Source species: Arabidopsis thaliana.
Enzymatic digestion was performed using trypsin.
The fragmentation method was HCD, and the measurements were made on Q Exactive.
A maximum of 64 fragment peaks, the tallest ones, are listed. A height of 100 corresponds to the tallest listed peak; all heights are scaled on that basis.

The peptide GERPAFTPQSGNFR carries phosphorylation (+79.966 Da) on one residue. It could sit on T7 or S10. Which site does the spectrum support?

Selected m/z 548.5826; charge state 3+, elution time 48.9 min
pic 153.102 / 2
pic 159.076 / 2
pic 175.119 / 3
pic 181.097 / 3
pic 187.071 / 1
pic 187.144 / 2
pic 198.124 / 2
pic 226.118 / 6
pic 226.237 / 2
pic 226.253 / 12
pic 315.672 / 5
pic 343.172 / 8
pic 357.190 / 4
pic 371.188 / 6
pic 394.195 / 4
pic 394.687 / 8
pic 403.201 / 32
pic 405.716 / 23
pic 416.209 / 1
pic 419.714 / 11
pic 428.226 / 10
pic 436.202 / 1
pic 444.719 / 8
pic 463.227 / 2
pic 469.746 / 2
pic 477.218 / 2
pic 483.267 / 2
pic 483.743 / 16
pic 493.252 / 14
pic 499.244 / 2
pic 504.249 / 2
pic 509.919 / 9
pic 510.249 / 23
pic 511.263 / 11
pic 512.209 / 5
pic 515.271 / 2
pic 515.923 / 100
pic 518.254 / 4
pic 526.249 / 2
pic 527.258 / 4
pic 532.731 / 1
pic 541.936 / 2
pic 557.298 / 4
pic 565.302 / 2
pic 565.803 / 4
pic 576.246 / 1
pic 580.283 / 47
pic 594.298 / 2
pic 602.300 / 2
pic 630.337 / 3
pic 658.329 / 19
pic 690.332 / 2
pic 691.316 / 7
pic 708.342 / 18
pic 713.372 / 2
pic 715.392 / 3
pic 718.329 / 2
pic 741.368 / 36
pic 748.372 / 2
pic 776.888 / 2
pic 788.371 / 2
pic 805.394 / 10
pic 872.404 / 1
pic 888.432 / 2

Placement on T7 fits y7^2 at 403.201, y5 at 580.283 and y6 at 708.342; placement on S10 does not. The answer is T7, corresponding to GERPAFT[+79.9663]PQSGNFR.

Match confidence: 99%
Peaks accounted for: 175.119 = y1, 493.252 = y4, 580.283 = y5, 708.342 = y6, 805.394 = y7, 403.201 = y7^2, 187.071 = b2, 343.172 = b3, 511.263 = b5, 658.329 = b6, 532.731 = b9^2, 576.246 = b10^2, 690.332 = y6-H2O, 691.316 = y6-NH3, 788.371 = y7-NH3, 394.195 = y7-H2O^2, 394.687 = y7-NH3^2, 888.432 = y8-H3PO4, 444.719 = y8-H3PO4^2, 518.254 = y9-H3PO4^2, 602.300 = y11-H3PO4^2, 741.368 = b7-H3PO4, 371.188 = b7-H3PO4^2, 419.714 = b8-H3PO4^2, 483.743 = b9-H3PO4^2, 527.258 = b10-H3PO4^2, 159.076 = a2, 483.267 = a5, 630.337 = a6, 515.923 = parent-H3PO4^3, 198.124 = int PQ-CO, 226.118 = int PQ